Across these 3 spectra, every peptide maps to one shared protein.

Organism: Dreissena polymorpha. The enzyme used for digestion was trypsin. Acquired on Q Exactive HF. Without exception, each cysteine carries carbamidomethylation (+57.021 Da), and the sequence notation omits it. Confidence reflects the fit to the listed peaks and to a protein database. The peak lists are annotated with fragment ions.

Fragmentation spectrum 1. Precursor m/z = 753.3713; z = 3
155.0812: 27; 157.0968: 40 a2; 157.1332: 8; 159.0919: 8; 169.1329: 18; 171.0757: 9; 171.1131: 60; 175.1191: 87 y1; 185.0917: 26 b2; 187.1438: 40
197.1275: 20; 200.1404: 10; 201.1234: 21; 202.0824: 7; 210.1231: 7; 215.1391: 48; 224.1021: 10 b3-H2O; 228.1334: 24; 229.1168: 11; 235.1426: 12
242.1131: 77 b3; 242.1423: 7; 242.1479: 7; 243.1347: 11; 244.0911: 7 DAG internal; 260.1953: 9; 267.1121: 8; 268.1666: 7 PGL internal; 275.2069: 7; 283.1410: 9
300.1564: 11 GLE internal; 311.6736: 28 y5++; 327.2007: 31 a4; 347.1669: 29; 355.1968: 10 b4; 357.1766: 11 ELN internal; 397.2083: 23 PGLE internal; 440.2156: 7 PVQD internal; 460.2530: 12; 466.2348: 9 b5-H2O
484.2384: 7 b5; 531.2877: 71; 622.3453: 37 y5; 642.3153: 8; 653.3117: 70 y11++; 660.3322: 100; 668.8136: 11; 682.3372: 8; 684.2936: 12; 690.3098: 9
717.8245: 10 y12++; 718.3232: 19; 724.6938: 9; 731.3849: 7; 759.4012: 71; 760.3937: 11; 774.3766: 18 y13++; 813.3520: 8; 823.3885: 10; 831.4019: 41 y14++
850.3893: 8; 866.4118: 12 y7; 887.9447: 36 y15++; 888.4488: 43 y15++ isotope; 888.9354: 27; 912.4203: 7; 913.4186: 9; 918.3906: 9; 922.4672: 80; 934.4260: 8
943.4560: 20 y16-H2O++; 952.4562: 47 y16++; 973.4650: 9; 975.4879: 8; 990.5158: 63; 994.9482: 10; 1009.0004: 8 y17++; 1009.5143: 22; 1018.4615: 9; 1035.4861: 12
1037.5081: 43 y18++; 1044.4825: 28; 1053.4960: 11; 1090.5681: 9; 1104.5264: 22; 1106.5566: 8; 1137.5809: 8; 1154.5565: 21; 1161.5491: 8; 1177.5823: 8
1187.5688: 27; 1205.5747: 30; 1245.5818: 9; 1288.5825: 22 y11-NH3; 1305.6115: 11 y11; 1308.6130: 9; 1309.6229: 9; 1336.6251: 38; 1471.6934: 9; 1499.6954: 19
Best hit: SPGLELNLEPVQDEDAGRYR
Estimated confidence: 99%
Also possible: none close

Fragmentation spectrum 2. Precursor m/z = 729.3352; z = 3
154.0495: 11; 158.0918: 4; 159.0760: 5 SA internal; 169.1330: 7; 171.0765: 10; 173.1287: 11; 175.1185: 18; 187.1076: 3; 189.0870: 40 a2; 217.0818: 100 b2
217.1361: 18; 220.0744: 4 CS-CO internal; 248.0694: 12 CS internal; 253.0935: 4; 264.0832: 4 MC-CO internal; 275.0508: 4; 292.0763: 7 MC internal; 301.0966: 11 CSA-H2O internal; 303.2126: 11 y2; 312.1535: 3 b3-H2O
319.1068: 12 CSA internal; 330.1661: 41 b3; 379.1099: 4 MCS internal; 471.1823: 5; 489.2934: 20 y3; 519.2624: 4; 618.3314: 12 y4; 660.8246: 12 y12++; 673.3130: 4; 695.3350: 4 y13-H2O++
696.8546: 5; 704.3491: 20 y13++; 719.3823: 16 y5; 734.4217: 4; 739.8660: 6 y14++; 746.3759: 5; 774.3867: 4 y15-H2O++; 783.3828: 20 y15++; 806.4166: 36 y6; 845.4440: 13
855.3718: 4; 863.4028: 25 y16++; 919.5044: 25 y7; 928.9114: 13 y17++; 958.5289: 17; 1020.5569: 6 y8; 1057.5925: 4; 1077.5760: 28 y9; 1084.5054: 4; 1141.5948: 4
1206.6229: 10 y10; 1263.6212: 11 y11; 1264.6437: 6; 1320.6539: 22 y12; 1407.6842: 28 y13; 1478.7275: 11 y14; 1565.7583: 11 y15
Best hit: SEIMCSASGGEGTLSTEWRK
Estimated confidence: 99%
Also possible: none close

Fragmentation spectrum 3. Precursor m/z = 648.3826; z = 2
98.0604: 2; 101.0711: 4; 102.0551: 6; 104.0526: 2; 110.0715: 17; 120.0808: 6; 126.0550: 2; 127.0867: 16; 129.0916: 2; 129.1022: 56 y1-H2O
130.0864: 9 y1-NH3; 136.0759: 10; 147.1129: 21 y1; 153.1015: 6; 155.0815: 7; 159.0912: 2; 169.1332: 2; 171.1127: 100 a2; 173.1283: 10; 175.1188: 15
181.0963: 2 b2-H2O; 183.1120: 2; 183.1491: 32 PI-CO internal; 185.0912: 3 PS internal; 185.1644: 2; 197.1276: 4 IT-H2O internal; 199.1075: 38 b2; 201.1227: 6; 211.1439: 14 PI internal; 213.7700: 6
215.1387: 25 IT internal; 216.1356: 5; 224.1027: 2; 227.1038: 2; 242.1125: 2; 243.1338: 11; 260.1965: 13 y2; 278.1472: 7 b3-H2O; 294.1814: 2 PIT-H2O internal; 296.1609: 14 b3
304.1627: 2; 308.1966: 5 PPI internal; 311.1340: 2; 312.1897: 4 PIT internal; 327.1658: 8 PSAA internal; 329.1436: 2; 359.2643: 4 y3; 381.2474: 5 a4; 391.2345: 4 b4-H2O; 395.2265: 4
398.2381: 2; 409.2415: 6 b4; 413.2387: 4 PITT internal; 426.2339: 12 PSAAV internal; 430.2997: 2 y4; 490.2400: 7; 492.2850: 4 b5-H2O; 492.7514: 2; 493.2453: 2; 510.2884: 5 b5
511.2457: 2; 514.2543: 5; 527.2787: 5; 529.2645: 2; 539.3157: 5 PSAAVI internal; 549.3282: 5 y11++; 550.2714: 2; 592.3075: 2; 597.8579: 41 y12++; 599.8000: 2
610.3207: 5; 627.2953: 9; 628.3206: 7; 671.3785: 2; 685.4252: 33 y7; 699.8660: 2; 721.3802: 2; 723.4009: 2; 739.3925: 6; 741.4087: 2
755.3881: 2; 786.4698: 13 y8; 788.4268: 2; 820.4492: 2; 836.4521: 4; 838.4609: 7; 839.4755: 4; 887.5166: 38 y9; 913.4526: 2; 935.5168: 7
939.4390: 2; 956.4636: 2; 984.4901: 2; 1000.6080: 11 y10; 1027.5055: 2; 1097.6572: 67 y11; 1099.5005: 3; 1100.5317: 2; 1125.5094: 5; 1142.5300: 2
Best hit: TPPITTPSAAVIK
Estimated confidence: 99%
Also possible: none close

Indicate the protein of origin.
Uncharacterized protein (DPMN_031592, A0A9D4M2L8).

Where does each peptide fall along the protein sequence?
SPGLELNLEPVQDEDAGRYR (61-80), SEIMCSASGGEGTLSTEWRK (119-138), TPPITTPSAAVIK (626-638).

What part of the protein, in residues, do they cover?
53 of 913 amino acid residues (6%).